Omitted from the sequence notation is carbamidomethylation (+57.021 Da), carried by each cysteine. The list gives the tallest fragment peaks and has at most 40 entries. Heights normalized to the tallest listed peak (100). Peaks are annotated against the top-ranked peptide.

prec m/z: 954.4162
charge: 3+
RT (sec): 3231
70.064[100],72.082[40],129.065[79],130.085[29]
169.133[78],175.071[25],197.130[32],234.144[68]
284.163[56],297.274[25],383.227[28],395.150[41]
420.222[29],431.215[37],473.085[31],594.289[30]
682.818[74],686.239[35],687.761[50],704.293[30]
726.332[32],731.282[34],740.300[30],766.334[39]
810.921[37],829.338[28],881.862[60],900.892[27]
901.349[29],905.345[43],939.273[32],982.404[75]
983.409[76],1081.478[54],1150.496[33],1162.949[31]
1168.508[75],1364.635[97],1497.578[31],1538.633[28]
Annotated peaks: {"234.144": "y2", "420.222": "y3", "594.289": "y5", "766.334": "y7", "982.404": "y9", "1081.478": "y10", "1168.508": "y11", "1364.635": "y13", "682.818": "y13^2", "726.332": "y14^2", "129.065": "b2", "1497.578": "b16", "130.085": "y1-17", "1150.496": "y11-18", "169.133": "int. PV-28", "175.071": "int. SS", "197.130": "int. PV", "383.227": "int. PVSV", "70.064": "immonium P", "72.082": "immonium V", "983.409": "y9 M+1"}
Proposed sequence: AGLEDDESSTGSSSSSPVSVDTGDSSWSK
Certainty: strong, 90%
PTMs: none; Formula: C114H177N31O55; Theoretical neutral mass: 2860.2006 Da; Bond coverage: 10 of 28; Organism: Haloferax mediterranei; Measured neutral mass: 2860.227 Da

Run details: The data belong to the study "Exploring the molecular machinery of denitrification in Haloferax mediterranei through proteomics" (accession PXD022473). Organism(s): Haloferax mediterranei ATCC 33500. Recorded for this sample: strain: R-4 (ATCC 33500); material: membrane fraction (detergent micelles); genotype: wild type; treatment: anaerobic with 50 mM nitrate (denitrifying); time: 6 days anaerobic incubation; medium: 20% salt water with 0.5% yeast extract; extract: Triton X-100 solubilised membrane proteins; method: reversed-phase peptide LC, positive ESI QTOF, Auto MS/MS. For digestion, trypsin was used. Fragmentation type: CID.